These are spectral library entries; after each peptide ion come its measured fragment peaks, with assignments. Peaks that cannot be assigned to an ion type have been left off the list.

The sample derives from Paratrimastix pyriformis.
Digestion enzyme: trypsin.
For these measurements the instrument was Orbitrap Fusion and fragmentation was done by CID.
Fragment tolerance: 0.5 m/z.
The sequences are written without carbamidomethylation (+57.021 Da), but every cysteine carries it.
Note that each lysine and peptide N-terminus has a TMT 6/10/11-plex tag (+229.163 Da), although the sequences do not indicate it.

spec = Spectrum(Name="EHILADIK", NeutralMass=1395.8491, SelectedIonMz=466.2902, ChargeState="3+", MZ=[245.3, 305.2, 338.4, 361.8, 376.3, 377.3, 385.8, 394.8, 397.3, 451.3, 454.8, 460.3, 489.4, 490.4, 496.2, 604.4, 605.5, 609.3, 610.5, 675.4, 676.4, 788.5, 908.5], intensity=[21, 317, 22, 765, 529, 44, 36, 80, 571, 56, 999, 113, 291, 46, 341, 432, 64, 278, 56, 561, 91, 81, 26], assignment=["y2^2+", "b3^2+", "y4^2+", "b4^2+", "y1", "y1 M+1", "y5-H2O^2+", "y5^2+", "b5^2+", "y6^2+", "b6^2+", "precursor-H2O^3+", "y2", "y2 M+1", "b2", "y3", "y3 M+1", "b3", "b3 M+1", "y4", "y4 M+1", "y5", "b6"])
Conf.: 99%

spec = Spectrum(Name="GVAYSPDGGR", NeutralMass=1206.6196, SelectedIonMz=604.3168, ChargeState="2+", MZ=[287.2, 289.2, 358.2, 386.2, 457.4, 484.3, 501.2, 595.4, 620.3, 679.4, 707.4, 751.3, 822.3, 919.5, 1033.5], intensity=[66, 839, 91, 127, 165, 60, 110, 382, 128, 48, 328, 134, 113, 999, 72], assignment=["b1", "y3", "a2", "b2", "b3", "y5-NH3", "y5", "precursor-H2O^2+", "b4", "a5", "b5", "y7", "y8", "b7", "b9"])
Conf.: 99%

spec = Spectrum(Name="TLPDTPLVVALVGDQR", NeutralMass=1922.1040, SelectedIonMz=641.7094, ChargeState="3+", MZ=[303.2, 401.1, 429.4, 444.3, 457.2, 475.2, 476.2, 484.5, 534.1, 574.3, 575.4, 583.7, 619.1, 656.4, 675.6, 687.4, 688.3, 725.4, 753.8, 758.3, 759.4, 857.4, 956.5, 967.6, 968.5, 1066.6, 1067.7], intensity=[168, 25, 31, 31, 45, 673, 188, 118, 431, 333, 112, 558, 999, 24, 943, 148, 66, 925, 398, 143, 47, 53, 20, 31, 21, 29, 22], assignment=["y2", "y3-NH3", "y8^2+", "b2", "y4-H2O", "y4", "y4 M+1", "b7^2+", "b8^2+", "y5", "y5 M+1", "b9^2+ or y11^2+", "b10^2+", "b4", "b11^2+", "y6", "y6 M+1", "b12^2+", "b13^2+", "y7", "y7 M+1", "y8", "y9", "b7", "b7 M+1", "b8", "b8 M+1"])
Conf.: 99%